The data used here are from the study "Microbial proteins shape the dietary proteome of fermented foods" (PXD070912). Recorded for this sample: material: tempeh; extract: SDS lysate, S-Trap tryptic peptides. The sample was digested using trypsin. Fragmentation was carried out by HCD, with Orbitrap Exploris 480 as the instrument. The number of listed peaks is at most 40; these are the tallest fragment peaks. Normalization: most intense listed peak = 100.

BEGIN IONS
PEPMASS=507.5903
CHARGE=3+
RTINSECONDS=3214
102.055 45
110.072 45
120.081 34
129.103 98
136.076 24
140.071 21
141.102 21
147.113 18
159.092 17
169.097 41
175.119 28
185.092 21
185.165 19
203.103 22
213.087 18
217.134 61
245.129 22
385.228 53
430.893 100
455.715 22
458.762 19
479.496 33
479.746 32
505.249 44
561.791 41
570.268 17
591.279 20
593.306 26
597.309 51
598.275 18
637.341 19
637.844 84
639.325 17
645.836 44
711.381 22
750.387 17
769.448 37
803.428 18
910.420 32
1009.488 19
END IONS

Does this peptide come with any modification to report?
Yes. Reportable: carbamidomethylation on C7.

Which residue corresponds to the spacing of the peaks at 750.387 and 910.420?
A residue mass of 160.031, that of cysteine (C) with carbamidomethylation, matches the observed gap of 160.033.

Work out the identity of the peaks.
- a(1), 102.055
- F immonium, 120.081
- y(1), 175.119
- a(2), 203.103
- b(2)-H2O, 213.087
- y(11) 3+, 430.893
- y(7) 2+, 455.715
- y(8) 2+, 505.249
- y(9) 2+, 561.791
- y(10) 2+, 597.309
- y(11) 2+, 645.836
- y(6), 750.387
- y(7), 910.420
- y(8), 1009.488

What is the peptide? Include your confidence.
{"ETPAIVC(+57.02)FGDKQR": 0.99}